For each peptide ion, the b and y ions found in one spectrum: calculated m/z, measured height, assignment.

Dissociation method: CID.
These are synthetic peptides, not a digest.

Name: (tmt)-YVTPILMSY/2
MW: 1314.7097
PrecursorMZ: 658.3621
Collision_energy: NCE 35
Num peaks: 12
269.1132 42 y2
400.1537 21 y3
492.3019 8 b2
513.2377 17 y4
593.3496 42 b3
626.3218 25 y5
723.3746 12 y6
803.4865 38 b5
824.4222 4 y7
916.5705 79 b6
1047.6110 100 b7
1134.6431 8 b8

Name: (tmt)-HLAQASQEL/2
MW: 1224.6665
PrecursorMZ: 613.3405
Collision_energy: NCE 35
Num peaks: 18
261.1445 7 y2
340.2081 14 b4(2+)
367.2291 21 b1
375.7266 36 b5(2+)
389.2031 7 y3
419.2426 29 b6(2+)
476.2351 36 y4
480.3132 43 b2
483.2719 21 b7(2+)
547.2722 36 y5
551.3503 71 b3
675.3308 29 y6
679.4089 71 b4
746.3679 21 y7
750.4460 100 b5
837.4780 57 b6
859.4520 7 y8
965.5366 7 b7

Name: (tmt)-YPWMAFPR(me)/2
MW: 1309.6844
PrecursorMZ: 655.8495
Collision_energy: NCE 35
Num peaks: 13
286.1874 2 y2
393.2336 37 b1
433.2558 2 y3
490.2863 1 b2
504.2929 4 y4
635.3334 5 y5
676.3656 3 b3
807.4061 7 b4
821.4127 3 y6
878.4432 13 b5
918.4655 100 y7
1025.5116 25 b6
1122.5643 2 b7

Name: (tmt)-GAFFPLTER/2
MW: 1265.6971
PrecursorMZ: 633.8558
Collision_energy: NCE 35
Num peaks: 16
259.6503 4 y4(2+)
287.1917 14 b1
304.1616 3 y2
358.2288 18 b2
405.2092 4 y3
505.2972 43 b3
518.2933 2 y4
615.3461 32 y5
652.3656 100 b4
749.4184 6 b5
762.4145 21 y6
862.5024 45 b6
909.4828 27 y7
963.5501 19 b7
980.5200 12 y8
1092.5928 41 b8

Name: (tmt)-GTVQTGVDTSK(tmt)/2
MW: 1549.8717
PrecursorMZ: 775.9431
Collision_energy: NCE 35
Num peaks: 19
287.1917 4 b1
376.2757 13 y1
388.2393 15 b2
389.7290 2 y5(2+)
463.3078 9 y2
487.3078 18 b3
564.3555 100 y3
615.3663 31 b4
679.3824 21 y4
716.4140 18 b5
835.4723 27 y6
872.5039 15 b7
936.5200 28 y7
987.5308 87 b8
1064.5785 12 y8
1088.5785 5 b9
1163.6470 11 y9
1175.6106 6 b10
1264.6946 4 y10

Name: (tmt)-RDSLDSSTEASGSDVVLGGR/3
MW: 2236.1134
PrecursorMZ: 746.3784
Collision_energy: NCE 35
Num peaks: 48
251.1528 6 b2(2+)
289.1619 6 y3
294.6688 3 b3(2+)
351.2108 2 b4(2+)
386.2713 2 b1
402.2459 12 y4
408.7243 100 b5(2+)
430.2352 1 y9(2+)
452.2403 5 b6(2+)
473.7513 2 y10(2+)
495.7563 6 b7(2+)
501.2982 25 b2
509.2698 1 y11(2+)
546.2802 16 b8(2+)
588.3303 7 b3
600.3828 36 y6
610.8015 59 b9(2+)
624.3149 3 y13(2+)
646.3200 67 b10(2+)
667.8309 2 y14(2+)
689.8360 24 b11(2+)
701.4144 4 b4
711.3470 3 y15(2+)
715.4097 21 y7
718.3467 15 b12(2+)
761.8628 7 b13(2+)
802.4418 19 y8
816.4413 12 b5
819.3762 72 b14(2+)
825.4025 1 y17(2+)
859.4632 49 y9
868.9185 26 y18(2+)
903.4733 3 b6
918.4446 24 b16(2+)
946.4952 58 y10
974.9867 8 b17(2+)
990.5054 3 b7
1003.4974 5 b18(2+)
1017.5323 38 y11
1032.0082 5 b19(2+)
1091.5530 2 b8
1146.5750 8 y12
1220.5956 4 b9
1247.6227 3 y13
1291.6327 3 b10
1334.6547 2 y14
1421.6866 18 y15
1736.8136 2 b15

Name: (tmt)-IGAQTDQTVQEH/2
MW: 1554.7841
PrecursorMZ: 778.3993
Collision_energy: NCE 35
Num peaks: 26
285.1194 8 y2
343.2543 7 b1
400.2757 5 b2
413.1779 11 y3
428.6934 2 y7(2+)
471.3128 9 b3
479.2173 2 y8(2+)
512.2463 11 y4
543.2465 3 y9(2+)
578.7651 3 y10(2+)
599.3714 19 b4
607.2758 6 y11(2+)
613.2940 18 y5
700.4191 48 b5
741.3526 36 y6
815.4460 100 b6
856.3795 8 y7
943.5046 33 b7
957.4272 12 y8
1044.5522 44 b8
1085.4858 2 y9
1143.6207 85 b9
1156.5229 2 y10
1213.5443 12 y11
1271.6793 54 b10
1400.7219 99 b11

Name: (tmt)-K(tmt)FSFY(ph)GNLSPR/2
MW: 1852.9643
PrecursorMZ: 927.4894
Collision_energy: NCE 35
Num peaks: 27
272.1717 17 y2
322.1797 1 y6(2+)
359.2037 15 y3
472.2878 14 y4
560.7448 8 y9(2+)
586.3307 19 y5
587.4281 100 b1
606.3170 3 b5(2+)
634.8277 3 b6(2+)
643.3522 14 y6
691.8491 8 b7(2+)
734.4965 47 b2
748.3912 12 b8(2+)
791.9072 14 b9(2+)
821.5286 17 b3
840.4336 47 b10(2+)
886.3818 12 y7
968.5970 16 b4
1033.4503 18 y8
1120.4823 42 y9
1211.6266 11 b5
1267.5507 68 y10
1268.6481 30 b6
1382.6910 18 b7
1495.7750 23 b8
1582.8071 13 b9
1679.8599 25 b10

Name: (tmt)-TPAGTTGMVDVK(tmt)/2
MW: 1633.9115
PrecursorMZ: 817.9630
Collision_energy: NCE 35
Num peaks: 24
331.2179 30 b1
376.2757 21 y1
428.2707 1 b2
475.3441 100 y2
489.7782 2 y7(2+)
499.3078 5 b3
540.3021 2 y8(2+)
556.3292 4 b4
590.3711 23 y3
604.3314 3 y10(2+)
652.8577 30 y11(2+)
657.3769 6 b5
689.4395 10 y4
758.4246 6 b6
877.5015 13 y6
946.4865 8 b8
978.5491 12 y7
1045.5549 10 b9
1079.5968 5 y8
1136.6183 8 y9
1160.5819 84 b10
1207.6554 4 y10
1259.6503 14 b11
1304.7081 83 y11

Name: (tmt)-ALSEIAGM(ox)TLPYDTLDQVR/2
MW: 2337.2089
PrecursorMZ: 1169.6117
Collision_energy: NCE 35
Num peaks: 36
402.2459 24 y3
414.2914 6 b2
501.3234 12 b3
517.2729 6 y4
610.3195 1 y10(2+)
630.3660 42 b4
660.8433 2 y11(2+)
731.4046 65 y6
734.3610 2 y12(2+)
743.4501 41 b5
762.8718 1 y13(2+)
798.3903 5 y14(2+)
814.4872 38 b6
846.4316 8 y7
871.5087 16 b7
919.4537 2 y16(2+)
962.9697 2 y17(2+)
1009.4949 4 y8
1018.5441 14 b8
1019.5117 15 y18(2+)
1106.5476 100 y9
1119.5917 18 b9
1219.6317 18 y10
1232.6758 36 b10
1320.6794 20 y11
1329.7285 2 b11
1467.7148 6 y12
1492.7919 6 b12
1524.7363 21 y13
1595.7734 16 y14
1607.8188 22 b13
1708.8665 9 b14
1821.9506 6 b15
1837.9000 3 y16
1924.9321 4 y17
1936.9775 11 b16

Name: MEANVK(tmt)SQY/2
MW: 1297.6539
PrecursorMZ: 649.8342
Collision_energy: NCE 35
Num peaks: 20
261.0904 6 b2
310.1397 10 y2
332.1275 8 b3
377.7185 3 y4(2+)
397.1718 13 y3
427.2527 2 y5(2+)
446.1704 6 b4
451.7520 6 b6(2+)
484.2741 7 y6(2+)
495.2680 18 b7(2+)
519.7927 18 y7(2+)
545.2388 34 b5
559.2973 100 b8(2+)
584.3140 8 y8(2+)
754.4297 54 y4
853.4981 11 y5
902.4967 41 b6
967.5410 9 y6
989.5287 18 b7
1038.5781 12 y7

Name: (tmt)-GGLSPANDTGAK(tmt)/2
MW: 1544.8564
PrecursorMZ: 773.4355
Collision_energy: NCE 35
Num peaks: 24
287.1917 5 b1
344.2131 12 b2
376.2757 15 y1
447.3128 6 y2
457.2972 28 b3
501.7745 4 y8(2+)
504.3343 13 y3
544.3292 53 b4
545.2905 15 y9(2+)
605.3820 100 y4
641.3820 1 b5
712.4191 8 b6
720.4089 14 y5
826.4620 8 b7
834.4518 9 y6
905.4890 4 y7
941.4890 75 b8
1002.5417 57 y8
1042.5366 5 b9
1089.5737 21 y9
1099.5581 5 b10
1170.5952 11 b11
1202.6578 2 y10
1259.6793 3 y11

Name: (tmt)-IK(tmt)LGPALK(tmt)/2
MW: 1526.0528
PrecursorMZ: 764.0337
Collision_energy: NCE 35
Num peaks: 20
343.2543 35 b1
376.2757 49 y1
414.2812 42 y6(2+)
435.8125 3 b4(2+)
484.3389 8 b5(2+)
489.3598 27 y2
519.8574 19 b6(2+)
560.3969 6 y3
576.3995 12 b7(2+)
592.9102 53 y7(2+)
657.4497 50 y4
700.5121 95 b2
714.4711 100 y5
813.5963 56 b3
827.5552 55 y6
870.6177 41 b4
967.6705 2 b5
1038.7075 28 b6
1151.7916 42 b7
1184.8131 40 y7